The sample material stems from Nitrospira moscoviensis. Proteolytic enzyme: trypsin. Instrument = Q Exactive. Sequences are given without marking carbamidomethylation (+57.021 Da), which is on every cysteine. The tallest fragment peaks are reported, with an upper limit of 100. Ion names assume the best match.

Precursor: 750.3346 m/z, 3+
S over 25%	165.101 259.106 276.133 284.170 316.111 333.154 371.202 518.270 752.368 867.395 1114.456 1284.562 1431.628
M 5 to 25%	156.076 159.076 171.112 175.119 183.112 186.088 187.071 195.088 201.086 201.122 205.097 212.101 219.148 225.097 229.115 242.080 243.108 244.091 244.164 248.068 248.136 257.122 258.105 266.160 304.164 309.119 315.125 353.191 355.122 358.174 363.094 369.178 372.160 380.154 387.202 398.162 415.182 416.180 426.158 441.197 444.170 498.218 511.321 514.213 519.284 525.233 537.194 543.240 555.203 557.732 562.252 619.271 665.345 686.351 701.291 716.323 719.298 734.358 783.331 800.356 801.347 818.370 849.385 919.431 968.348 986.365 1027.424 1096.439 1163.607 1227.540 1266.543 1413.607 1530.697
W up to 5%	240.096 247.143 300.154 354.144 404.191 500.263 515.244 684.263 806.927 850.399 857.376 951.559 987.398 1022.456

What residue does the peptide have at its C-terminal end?
It is lysine (K).

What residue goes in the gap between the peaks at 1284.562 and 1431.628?
The peaks are 147.066 apart, matching phenylalanine (F) with residue mass 147.068.

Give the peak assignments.
y2: 284.17
y3: 371.20
y4: 518.27
y6: 752.37
y7: 867.40
y8: 1027.42
y8^2: 514.21
y9: 1114.46
y9^2: 557.73
y10: 1227.54
y11: 1284.56
y12: 1431.63
y12^2: 716.32
y13: 1530.70
b2: 276.13
b3: 333.15
b4: 404.19
b7: 719.30
b8: 818.37
b10: 1022.46
y2-18: 266.16
y3-18: 353.19
y4-18: 500.26
y6-18: 734.36
y7-18: 849.39
y9-18: 1096.44
y11-18: 1266.54
y12-18: 1413.61
y15-17^2: 857.38
b2-17: 259.11
b7-18: 701.29
b8-18: 800.36
a2: 248.14
int AN[+0.9840]-28: 159.08
int GI: 171.11
int IS-18: 183.11
int QG: 186.09
int AN[+0.9840]: 187.07
int AE: 201.09
int IS: 201.12
int FG: 205.10
int VF-28: 219.15
int SH: 225.10
int EV: 229.12
int GAN[+0.9840]: 244.09
int VF: 247.14
int SC: 248.07
int QGA: 257.12
int AN[+0.9840]A: 258.11
int AEV: 300.15
int VFG: 304.16
int N[+0.9840]AE: 316.11
int SCD: 363.09
int N[+0.9840]AEV: 415.18

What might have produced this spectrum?
FQGAN[+0.9840]AEVFGISCDSFFSHK, probability 0.95

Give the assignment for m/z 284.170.
That's y2 at m/z 284.170, in other words the last 2 residues (HK), charge 1+.

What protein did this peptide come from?
Peroxiredoxin (bcp2, A0A0K2GIB3), residues 65 to 84.

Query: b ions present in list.
b2, b3, b4, b7, b8 and b10.